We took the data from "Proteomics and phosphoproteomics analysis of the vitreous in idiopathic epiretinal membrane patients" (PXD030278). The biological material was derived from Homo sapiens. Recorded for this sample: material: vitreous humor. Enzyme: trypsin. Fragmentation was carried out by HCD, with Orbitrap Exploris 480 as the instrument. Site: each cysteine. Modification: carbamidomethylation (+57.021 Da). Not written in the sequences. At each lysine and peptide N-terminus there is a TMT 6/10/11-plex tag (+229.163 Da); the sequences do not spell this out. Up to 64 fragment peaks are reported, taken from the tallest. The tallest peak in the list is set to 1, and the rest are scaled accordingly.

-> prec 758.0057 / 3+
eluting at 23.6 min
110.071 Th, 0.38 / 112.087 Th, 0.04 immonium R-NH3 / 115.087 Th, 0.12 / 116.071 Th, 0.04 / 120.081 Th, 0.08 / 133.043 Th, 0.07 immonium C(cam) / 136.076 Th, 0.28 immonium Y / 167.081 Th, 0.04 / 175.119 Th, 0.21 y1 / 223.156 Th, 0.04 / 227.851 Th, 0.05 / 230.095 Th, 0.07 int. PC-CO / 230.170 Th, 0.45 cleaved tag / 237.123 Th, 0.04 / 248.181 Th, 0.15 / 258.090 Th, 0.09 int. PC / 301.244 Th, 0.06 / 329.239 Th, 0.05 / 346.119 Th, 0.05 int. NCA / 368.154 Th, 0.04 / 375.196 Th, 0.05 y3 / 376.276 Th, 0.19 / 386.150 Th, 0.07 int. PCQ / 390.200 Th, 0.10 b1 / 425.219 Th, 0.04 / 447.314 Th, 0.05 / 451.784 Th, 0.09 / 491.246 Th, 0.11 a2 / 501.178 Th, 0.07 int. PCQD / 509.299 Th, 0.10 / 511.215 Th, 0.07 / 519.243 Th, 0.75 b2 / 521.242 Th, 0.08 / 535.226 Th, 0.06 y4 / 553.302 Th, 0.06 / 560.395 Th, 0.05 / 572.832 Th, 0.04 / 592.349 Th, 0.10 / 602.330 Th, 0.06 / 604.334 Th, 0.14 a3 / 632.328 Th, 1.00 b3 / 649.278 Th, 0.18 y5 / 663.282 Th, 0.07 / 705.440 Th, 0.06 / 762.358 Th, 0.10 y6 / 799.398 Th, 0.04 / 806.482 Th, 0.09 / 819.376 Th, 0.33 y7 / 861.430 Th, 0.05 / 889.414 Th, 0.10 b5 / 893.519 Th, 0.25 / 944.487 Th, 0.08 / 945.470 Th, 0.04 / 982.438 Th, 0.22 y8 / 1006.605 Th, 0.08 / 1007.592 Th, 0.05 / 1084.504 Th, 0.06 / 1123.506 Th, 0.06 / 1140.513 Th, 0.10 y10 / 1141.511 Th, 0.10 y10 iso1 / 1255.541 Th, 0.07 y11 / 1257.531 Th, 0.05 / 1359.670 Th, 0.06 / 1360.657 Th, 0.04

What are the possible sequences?
CELPCQDGTYGLNCAER 0.99

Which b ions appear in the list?
b1, b2, b3 and b5.

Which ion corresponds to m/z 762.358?
Ion: y6. m/z: 762.358. Corresponds to the last 6 residues (LNCAER), charge 1+.